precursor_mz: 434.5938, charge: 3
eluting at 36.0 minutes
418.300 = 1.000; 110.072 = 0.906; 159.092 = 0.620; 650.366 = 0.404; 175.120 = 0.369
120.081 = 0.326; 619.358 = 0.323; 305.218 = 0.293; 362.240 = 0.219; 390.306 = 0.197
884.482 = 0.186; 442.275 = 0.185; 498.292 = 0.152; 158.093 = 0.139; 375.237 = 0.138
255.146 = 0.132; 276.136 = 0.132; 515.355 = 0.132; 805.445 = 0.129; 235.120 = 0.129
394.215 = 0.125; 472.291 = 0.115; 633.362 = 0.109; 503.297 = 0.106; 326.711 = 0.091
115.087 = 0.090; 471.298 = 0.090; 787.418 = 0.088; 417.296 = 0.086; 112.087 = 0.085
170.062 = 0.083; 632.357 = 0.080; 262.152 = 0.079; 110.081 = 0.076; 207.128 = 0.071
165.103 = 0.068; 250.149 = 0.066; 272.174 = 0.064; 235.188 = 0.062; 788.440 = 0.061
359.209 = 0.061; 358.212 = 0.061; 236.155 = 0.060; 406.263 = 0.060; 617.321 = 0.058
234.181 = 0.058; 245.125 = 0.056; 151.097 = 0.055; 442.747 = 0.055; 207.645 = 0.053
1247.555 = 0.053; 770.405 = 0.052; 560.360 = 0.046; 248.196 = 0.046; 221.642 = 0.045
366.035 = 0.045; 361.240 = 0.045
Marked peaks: 175.12 y1; 262.15 y2; 375.24 y3; 503.30 y4; 650.37 y5; 787.42 y6; 394.22 y6++; 884.48 y7; 442.75 y7++; 418.30 b1; 515.36 b2; 326.71 b3++; 158.09 y1-NH3; 245.13 y2-NH3; 358.21 y3-NH3; 632.36 y5-H2O; 770.41 y6-NH3; 390.31 a1; 235.12 internal-PH; 276.14 internal-FQ; 110.07 immonium H; 112.09 immonium R-NH3; 120.08 immonium F; 305.22 intact tag
Match: [+304.2071]-LPHFQLSR
Confidence: very strong
Lower-ranked matches: n/a
Molecular formula: C54[13C]7H97N15[15N]2O14 | Error: +1.5 ppm | Source protein: Transmembrane protein 33 (Tmem33, Q9CR67) | Residues: 74-81 | Organism: Mus musculus | Observed mass: 1300.760 Da | Order not shown by the fragments: none
Apparently also in the isolation window: [+304.2071]-GHWFLSPR, charge 3, m/z 435.25; its peaks: 272.17 y2; 359.21 y3; 472.29 y4; 619.36 y5; 805.45 y6

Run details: Biological source: Mus musculus. Sample details: material: medial prefrontal cortex. Proteins were digested with trypsin. Acquisition was done on Orbitrap Fusion Lumos.